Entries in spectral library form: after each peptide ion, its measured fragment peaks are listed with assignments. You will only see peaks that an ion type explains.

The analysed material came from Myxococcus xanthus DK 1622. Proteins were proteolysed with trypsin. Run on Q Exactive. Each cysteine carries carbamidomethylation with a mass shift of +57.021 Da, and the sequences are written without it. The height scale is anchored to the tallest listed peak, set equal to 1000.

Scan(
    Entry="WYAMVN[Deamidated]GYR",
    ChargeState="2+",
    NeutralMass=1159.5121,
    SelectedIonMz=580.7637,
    ions=[(136.076, 168, "imm(Y)"), (158.093, 57, "y1-NH3"), (159.092, 917, "imm(W)"), (175.119, 239, "y1"), (322.155, 790, "a2"), (350.150, 233, "b2"), (395.204, 1000, "y3"), (421.188, 195, "b3"), (493.205, 115, "y4-NH3"), (510.231, 509, "y4"), (572.246, 89, "prec-NH3++"), (609.299, 240, "y5"), (740.340, 237, "y6"), (811.377, 923, "y7"), (974.442, 243, "y8")]
)
Assignment confidence: confident, 99%

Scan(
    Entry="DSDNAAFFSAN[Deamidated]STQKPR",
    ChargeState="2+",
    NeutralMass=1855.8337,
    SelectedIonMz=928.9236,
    ions=[(186.087, 109, "internal NA"), (203.067, 118, "b2"), (272.172, 571, "y2"), (300.084, 123, "b3-H2O"), (301.116, 121, "internal DNA"), (400.269, 116, "y3"), (432.137, 153, "b4"), (486.147, 200, "b5-NH3"), (503.173, 540, "b5"), (557.182, 262, "b6-NH3"), (574.212, 259, "b6"), (704.259, 172, "b7-NH3"), (716.405, 1000, "y6"), (721.287, 123, "b7"), (831.433, 693, "y7"), (902.471, 408, "y8"), (989.503, 849, "y9"), (1136.566, 913, "y10"), (1283.637, 880, "y11"), (1354.673, 490, "y12")]
)
Assignment confidence: confident, 99%

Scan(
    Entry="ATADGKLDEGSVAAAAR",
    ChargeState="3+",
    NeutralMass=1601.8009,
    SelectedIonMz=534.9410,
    ions=[(145.097, 636, "a2"), (155.082, 290, "b2-H2O"), (173.092, 479, "b2"), (175.119, 744, "y1"), (186.124, 204, "internal GK"), (226.119, 165, "b3-H2O"), (317.194, 203, "y3"), (388.231, 530, "y4"), (459.268, 1000, "y5"), (558.337, 205, "y6"), (702.392, 243, "y8"), (715.866, 157, "y15++"), (831.432, 173, "y9"), (946.459, 369, "y10"), (1027.468, 116, "b11-H2O"), (1059.541, 214, "y11")]
)
Assignment confidence: confident, 99%

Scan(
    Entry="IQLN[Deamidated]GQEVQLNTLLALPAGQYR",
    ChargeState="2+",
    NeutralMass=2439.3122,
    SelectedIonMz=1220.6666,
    ions=[(175.119, 72, "y1"), (242.150, 193, "b2"), (301.114, 29, "internal N[Deamidated]GQ"), (355.233, 20, "b3"), (414.198, 59, "internal QLN[Deamidated]G"), (430.157, 28, "internal N[Deamidated]GQE"), (523.263, 60, "y4"), (674.323, 27, "y6-NH3"), (691.352, 1000, "y6"), (784.383, 22, "b7"), (804.433, 291, "y7"), (875.473, 241, "y8"), (883.452, 62, "b8"), (988.554, 166, "y9"), (994.492, 21, "b9-NH3"), (1011.513, 25, "b9"), (1101.642, 75, "y10"), (1202.700, 98, "y11"), (1316.722, 185, "y12"), (1429.818, 140, "y13"), (1557.881, 173, "y14"), (1656.944, 88, "y15"), (1785.995, 82, "y16"), (1971.086, 21, "y18"), (2086.101, 56, "y19")]
)
Assignment confidence: confident, 98%

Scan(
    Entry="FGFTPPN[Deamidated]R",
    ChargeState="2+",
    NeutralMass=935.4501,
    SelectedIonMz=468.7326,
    ions=[(70.066, 209, "imm(P)"), (74.061, 43, "imm(T)"), (120.081, 1000, "imm(F)"), (175.119, 196, "y1"), (177.102, 71, "a2"), (205.097, 147, "b2"), (221.128, 58, "internal FT-CO"), (242.629, 156, "y4++"), (249.123, 65, "internal FT"), (290.146, 290, "y2"), (306.144, 36, "internal GFT"), (352.165, 43, "b3"), (357.681, 27, "y6-H2O++"), (387.199, 74, "y3"), (466.242, 60, "y4-H2O"), (484.252, 169, "y4"), (585.299, 112, "y5"), (732.369, 38, "y6"), (789.391, 86, "y7")]
)
Assignment confidence: confident, 98%